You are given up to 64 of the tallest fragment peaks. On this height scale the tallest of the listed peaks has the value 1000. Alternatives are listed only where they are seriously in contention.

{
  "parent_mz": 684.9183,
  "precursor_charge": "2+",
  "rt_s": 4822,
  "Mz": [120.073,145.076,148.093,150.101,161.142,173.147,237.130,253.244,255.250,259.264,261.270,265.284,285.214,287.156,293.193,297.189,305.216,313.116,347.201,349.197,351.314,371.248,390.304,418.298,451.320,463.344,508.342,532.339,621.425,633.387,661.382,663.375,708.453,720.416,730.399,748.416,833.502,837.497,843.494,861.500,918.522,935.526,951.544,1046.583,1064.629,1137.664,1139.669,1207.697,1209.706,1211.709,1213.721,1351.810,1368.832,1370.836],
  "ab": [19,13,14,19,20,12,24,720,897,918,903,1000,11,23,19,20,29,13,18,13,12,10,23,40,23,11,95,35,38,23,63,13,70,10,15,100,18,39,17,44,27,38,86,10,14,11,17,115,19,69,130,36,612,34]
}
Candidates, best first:
1) [+304.2071]-INESIGK[+304.2071]: fairly high, 90%
PTMs: a TMTpro tag on the N-terminus and a TMTpro tag on K7 | Elemental formula: C48[13C]14H107N11[15N]4O18 | Calculated mass: 1367.8270 Da | Precursor error: -3.6 ppm | Intensity explained: 21% | Cleavages seen: 6 of 6 | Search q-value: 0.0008
Peak assignments:
305.22 cleaved tag
390.30 a1
418.30 b1
451.32 y1
508.34 y2
532.34 b2
621.43 y3
633.39 a3
661.38 b3
708.45 y4
720.42 a4
730.40 b4-18
748.42 b4
833.50 a5
837.50 y5
843.49 b5-18
861.50 b5
918.52 b6
951.54 y6
1368.83 precursor

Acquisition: The sample was sourced from Cricetulus griseus. The sample: run type: fraction series; strain: CHO-K1 GS; material: cells; extract: tryptic peptides, high pH reversed-phase fraction; fraction: fraction 3. Proteolysis was carried out with trypsin. The instrument in this experiment was timsTOF Pro.